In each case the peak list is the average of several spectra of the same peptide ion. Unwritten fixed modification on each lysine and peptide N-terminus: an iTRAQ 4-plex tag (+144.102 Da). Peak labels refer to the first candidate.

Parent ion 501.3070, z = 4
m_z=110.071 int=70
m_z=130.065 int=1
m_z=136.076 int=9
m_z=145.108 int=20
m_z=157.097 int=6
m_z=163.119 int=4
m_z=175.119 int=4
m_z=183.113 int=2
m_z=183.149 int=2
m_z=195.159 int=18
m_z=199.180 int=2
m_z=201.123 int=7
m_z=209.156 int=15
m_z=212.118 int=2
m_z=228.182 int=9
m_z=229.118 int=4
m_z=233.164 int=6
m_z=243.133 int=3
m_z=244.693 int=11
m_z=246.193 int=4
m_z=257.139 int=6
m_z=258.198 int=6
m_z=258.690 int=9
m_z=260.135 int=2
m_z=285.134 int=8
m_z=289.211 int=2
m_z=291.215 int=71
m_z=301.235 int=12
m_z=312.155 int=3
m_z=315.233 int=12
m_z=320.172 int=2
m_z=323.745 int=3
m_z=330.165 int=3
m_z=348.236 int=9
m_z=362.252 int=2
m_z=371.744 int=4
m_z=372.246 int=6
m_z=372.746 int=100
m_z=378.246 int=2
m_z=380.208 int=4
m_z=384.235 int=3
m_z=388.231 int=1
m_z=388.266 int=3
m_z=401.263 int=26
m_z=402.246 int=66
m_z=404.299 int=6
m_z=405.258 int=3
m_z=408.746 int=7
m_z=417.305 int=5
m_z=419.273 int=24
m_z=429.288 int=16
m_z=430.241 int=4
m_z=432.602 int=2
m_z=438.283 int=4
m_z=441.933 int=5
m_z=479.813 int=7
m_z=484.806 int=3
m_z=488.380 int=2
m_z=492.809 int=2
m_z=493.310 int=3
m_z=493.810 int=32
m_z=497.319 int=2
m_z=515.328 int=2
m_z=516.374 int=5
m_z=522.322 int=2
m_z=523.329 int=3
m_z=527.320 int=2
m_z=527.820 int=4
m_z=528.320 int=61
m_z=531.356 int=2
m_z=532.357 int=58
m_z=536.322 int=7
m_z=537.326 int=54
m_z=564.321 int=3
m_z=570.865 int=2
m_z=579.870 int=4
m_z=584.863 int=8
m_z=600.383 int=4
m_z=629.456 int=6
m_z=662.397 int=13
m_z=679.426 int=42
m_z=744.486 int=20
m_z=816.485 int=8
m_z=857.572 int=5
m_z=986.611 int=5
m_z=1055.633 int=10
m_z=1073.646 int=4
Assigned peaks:
291.22: y1 +K
419.27: y2 +Q
532.36: y3 +I
679.43: y4 +F
816.49: y5 +H
408.75: y5^2
417.31: b1 +K
209.16: b1^2
516.37: b2 +V
258.69: b2^2
629.46: b3 +L
315.23: b3^2
744.49: b4 +D
372.75: b4^2
857.57: b5 +L
429.29: b5^2
986.61: b6 +E
493.81: b6^2
1073.65: b7 +S
537.33: b7^2
662.40: b9^2 +IH
441.93: b9^3
401.26: y2-H2O
402.25: y2-NH3
515.33: y3-NH3
564.32: y8-H2O^2
484.81: b6-H2O^2
1055.63: b7-H2O
528.32: b7-H2O^2
584.86: b8-H2O^2
488.38: a2
183.11: internal SI-H2O
201.12: internal SI
229.12: internal LD
243.13: internal LE
257.14: internal HF-CO
285.13: internal HF
312.16: internal LES-H2O
330.17: internal LES
110.07: imm H
145.11: intact tag
Likeliest peptide: KVLDLESIHFIQK [99%]
PTMs: only the fixed ones
Elemental formula: C85[13C]9H156N21[15N]3O23
Share of listed intensity explained: 81%
Cleavages seen: 12 of 12

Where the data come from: The sample originates from Plasmodium falciparum. Precursor fragmentation: HCD.